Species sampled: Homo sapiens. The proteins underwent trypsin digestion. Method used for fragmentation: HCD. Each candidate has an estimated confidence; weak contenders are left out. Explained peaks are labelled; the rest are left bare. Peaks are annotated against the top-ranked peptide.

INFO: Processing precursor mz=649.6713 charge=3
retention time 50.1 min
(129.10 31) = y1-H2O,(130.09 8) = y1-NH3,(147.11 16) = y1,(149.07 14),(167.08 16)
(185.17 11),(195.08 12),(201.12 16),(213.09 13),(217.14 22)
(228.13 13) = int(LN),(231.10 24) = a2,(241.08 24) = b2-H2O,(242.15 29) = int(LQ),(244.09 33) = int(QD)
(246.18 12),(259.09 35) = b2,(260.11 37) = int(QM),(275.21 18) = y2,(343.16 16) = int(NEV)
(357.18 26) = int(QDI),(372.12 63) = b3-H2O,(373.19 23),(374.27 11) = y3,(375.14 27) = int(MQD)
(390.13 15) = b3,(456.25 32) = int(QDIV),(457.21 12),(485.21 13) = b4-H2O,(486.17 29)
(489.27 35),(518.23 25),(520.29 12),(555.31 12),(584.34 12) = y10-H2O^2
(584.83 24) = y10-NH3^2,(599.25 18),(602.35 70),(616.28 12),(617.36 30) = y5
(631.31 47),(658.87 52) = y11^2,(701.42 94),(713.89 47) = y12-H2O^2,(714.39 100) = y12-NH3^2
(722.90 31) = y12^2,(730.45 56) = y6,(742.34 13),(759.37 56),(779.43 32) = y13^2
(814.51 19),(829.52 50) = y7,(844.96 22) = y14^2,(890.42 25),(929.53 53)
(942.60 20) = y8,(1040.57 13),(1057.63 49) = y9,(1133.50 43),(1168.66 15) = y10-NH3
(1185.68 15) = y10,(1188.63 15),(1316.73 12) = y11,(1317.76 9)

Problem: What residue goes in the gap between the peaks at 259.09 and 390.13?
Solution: Gap 131.04: methionine (M), residue mass 131.04.

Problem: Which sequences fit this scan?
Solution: EEMLQMQDIVLNEVKK (confident)